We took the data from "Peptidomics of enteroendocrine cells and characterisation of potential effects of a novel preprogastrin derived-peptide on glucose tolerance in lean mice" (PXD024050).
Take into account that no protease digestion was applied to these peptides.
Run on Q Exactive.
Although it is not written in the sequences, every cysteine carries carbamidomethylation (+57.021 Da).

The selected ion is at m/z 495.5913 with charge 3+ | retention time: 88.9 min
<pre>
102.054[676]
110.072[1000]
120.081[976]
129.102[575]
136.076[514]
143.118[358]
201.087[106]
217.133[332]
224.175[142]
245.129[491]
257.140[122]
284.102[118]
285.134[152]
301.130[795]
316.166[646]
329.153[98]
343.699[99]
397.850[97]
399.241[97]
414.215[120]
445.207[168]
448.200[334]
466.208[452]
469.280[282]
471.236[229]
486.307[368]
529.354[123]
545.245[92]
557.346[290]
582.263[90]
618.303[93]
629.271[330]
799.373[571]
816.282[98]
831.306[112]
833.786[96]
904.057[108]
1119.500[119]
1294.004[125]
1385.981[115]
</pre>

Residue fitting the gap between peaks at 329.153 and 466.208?
The difference is 137.055, which corresponds to histidine (H), residue mass 137.059.

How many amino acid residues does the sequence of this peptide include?
It has 12 residues.

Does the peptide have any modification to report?
No.

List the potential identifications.
1) KLPFAEGLYHFY	firm, 99%

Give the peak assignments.
m/z 102.054: imm. E
m/z 110.072: imm. H
m/z 120.081: imm. F
m/z 136.076: imm. Y
m/z 201.087: internal AE
m/z 217.133: internal PF-CO
m/z 224.175: b2-H2O+
m/z 245.129: internal PF
m/z 257.140: internal HF-CO
m/z 285.134: internal HF
m/z 301.130: internal YH
m/z 316.166: internal PFA
m/z 329.153: y2+
m/z 343.699: b6++
m/z 414.215: internal LYH
m/z 445.207: internal PFAE
m/z 448.200: y3-H2O+
m/z 466.208: y3+
m/z 469.280: b4-NH3+
m/z 471.236: internal GLYH
m/z 486.307: b4+
m/z 557.346: b5+
m/z 629.271: y4+
m/z 799.373: y6+

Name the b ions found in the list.
b4, b5 and b6.

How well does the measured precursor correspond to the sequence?
theoretical_mz=495.5906; error=+1.4 ppm.

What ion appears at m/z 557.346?
Ion: b5+. m/z: 557.346. Corresponds to the first 5 residues (KLPFA), charge 1+.

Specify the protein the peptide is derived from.
Neuroendocrine convertase 2 (Pcsk2, P21661), residues 58 to 69.